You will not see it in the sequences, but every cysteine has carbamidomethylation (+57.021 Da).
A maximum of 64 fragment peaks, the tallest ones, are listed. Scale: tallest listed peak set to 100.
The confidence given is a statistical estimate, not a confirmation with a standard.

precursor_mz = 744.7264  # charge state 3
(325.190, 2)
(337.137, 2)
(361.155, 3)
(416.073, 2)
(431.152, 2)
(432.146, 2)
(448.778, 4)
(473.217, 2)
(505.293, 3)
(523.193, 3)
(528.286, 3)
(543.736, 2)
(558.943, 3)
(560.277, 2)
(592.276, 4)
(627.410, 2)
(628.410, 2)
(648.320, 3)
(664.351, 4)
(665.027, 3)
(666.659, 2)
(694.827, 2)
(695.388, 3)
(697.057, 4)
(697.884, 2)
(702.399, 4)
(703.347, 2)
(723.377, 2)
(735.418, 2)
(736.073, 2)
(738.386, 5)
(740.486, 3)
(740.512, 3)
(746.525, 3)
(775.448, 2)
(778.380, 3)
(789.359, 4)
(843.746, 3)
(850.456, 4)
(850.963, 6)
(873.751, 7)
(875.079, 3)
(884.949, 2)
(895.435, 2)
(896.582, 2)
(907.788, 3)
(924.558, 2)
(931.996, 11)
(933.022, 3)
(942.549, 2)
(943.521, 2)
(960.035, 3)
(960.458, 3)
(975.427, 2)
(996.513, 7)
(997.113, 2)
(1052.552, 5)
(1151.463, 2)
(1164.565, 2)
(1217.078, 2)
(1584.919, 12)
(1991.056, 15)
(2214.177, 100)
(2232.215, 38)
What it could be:
1) QIGAYDDAEKAKN(+0.98)SIGIRPGK: 0.90
Elemental formula: C96H158N28O33; Calculated monoisotopic mass: 2231.1546 Da; Error: +1.2 ppm; Matched intensity: 20%; Cleavages seen: 10 of 20; Residues whose order the peaks leave open: G3-A4, A8-K12, G16-K21
Fragment annotation:
* 627.410 = y6+
* 664.351 = y19+++
* 694.827 = b13-NH3++
* 703.347 = b13++
* 735.418 = y14++
* 740.486 = y7+
* 850.456 = y16++
* 850.963 = y16++ iso1
* 931.996 = y17++
* 942.549 = y9+
* 1052.552 = y20++
* 1584.919 = y15+
* 1991.056 = y19+

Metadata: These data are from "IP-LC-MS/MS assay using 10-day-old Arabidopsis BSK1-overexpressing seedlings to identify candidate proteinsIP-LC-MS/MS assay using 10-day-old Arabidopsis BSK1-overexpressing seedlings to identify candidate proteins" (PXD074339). This one is from Arabidopsis thaliana. The study seeks proteins that interact with the kinase BSK1 in Arabidopsis. Protease: trypsin. The peptide ions were fragmented by CID; the mass spectrometer was timsTOF Pro.